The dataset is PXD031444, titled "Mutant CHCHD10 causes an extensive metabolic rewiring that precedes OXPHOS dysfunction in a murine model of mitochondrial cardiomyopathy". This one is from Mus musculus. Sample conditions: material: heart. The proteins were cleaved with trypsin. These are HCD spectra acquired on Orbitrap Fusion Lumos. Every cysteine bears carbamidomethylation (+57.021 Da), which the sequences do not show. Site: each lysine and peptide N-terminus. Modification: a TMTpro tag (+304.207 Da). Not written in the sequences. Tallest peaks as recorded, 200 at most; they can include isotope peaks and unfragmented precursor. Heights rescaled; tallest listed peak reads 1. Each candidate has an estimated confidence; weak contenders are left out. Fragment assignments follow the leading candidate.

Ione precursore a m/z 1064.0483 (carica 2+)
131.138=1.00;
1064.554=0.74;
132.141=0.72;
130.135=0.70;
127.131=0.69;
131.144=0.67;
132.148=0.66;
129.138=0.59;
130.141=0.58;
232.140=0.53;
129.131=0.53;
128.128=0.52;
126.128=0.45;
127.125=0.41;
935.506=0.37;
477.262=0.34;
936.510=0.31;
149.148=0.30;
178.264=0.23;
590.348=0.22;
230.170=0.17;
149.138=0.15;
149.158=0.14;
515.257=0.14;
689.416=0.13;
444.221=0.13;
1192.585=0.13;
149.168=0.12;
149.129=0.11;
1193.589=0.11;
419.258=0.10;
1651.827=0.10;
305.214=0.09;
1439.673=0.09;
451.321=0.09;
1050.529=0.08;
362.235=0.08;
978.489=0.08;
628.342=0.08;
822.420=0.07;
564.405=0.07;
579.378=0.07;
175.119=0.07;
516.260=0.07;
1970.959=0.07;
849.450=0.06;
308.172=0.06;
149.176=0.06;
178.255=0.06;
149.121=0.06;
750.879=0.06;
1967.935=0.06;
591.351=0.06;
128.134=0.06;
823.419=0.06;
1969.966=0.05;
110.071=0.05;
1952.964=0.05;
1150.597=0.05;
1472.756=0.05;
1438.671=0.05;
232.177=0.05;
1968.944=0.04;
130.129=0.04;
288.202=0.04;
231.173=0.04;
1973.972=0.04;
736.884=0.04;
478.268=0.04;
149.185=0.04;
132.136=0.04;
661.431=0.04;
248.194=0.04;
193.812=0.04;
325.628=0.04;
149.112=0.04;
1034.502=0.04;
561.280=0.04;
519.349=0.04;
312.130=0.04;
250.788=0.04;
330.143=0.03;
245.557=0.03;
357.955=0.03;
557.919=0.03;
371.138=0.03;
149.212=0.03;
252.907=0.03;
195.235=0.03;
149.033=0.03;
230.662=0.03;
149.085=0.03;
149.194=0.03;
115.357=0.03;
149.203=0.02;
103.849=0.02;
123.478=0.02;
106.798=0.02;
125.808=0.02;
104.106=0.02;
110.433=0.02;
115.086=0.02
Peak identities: 175.119 y1+; 232.140 y2+; 444.221 y4+; 515.257 y5+; 628.342 y6+; 822.420 y8+; 935.506 y9+; 1050.529 y10+; 1438.671 y13+; 362.235 b1+; 477.262 b2+; 590.348 b3+; 689.416 b4+; 849.450 b5+; 978.489 b6+; 1192.585 b8+; 1952.964 b16+; 330.143 y3-NH3+; 308.172 int(LGH); 110.071 H immonium; 305.214 whole tag; 126.128 reporter ion; 127.125 reporter ion; 127.131 reporter ion; 128.128 reporter ion; 128.134 reporter ion; 129.131 reporter ion; 129.138 reporter ion; 130.129 reporter ion; 130.135 reporter ion; 130.141 reporter ion; 131.138 reporter ion; 131.144 reporter ion; 132.136 reporter ion; 132.141 reporter ion; 132.148 reporter ion; 478.268 b2+ isotope; 516.260 y5+ isotope; 591.351 b3+ isotope; 823.419 y8+ isotope; 936.510 y9+ isotope; 1193.589 b8+ isotope
Match: GDLVCEVDLGHLAPDGR
ID confidence: firm
Bonds covered: 14 of 16 | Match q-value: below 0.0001 | Taxon: Mus musculus | Measured neutral mass: 2126.082 Da | Residues the ladder does not order: G10-H11, P14-D15